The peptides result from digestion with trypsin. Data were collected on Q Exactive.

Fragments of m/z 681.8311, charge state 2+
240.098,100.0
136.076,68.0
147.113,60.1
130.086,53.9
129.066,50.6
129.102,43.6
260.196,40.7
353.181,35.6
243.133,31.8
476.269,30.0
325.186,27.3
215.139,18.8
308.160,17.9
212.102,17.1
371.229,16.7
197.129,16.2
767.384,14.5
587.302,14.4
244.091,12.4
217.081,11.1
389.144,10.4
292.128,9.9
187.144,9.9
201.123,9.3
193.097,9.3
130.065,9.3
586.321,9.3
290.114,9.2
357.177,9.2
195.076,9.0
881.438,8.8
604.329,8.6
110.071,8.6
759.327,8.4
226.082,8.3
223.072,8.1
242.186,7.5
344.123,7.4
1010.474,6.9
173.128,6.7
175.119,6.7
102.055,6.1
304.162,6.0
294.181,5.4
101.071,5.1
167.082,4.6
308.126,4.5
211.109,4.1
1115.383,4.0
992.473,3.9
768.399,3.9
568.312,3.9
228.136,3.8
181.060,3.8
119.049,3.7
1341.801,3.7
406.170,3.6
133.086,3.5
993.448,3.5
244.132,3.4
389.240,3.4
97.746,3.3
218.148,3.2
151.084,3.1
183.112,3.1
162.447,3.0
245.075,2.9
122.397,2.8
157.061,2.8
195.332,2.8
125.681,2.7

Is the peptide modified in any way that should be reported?
Yes, it carries cyclisation to pyroglutamate on the N-terminus.

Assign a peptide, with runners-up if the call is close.
* [Gln->pyro-Glu]-QQIENYQSEIK | 99%

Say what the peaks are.
- 147.113: y1
- 260.196: y2
- 389.240: y3
- 476.269: y4
- 604.329: y5
- 767.384: y6
- 881.438: y7
- 1010.474: y8
- 240.098: b2
- 353.181: b3
- 759.327: b6
- 129.102: y1-H2O
- 130.086: y1-NH3
- 242.186: y2-H2O
- 371.229: y3-H2O
- 586.321: y5-H2O
- 587.302: y5-NH3
- 992.473: y8-H2O
- 993.448: y8-NH3
- 223.072: b2-NH3
- 212.102: a2
- 325.186: a3
- 215.139: int IE-CO
- 217.081: int SE
- 226.082: int EN-H2O
- 243.133: int IE
- 244.091: int EN
- 292.128: int YQ
- 357.177: int IEN
- 406.170: int NYQ
- 101.071: Imm-Q
- 102.055: Imm-E
- 136.076: Imm-Y

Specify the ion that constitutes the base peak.
m/z 240.098 is assigned as b2, that is, the first 2 residues (QQ), charge 1+.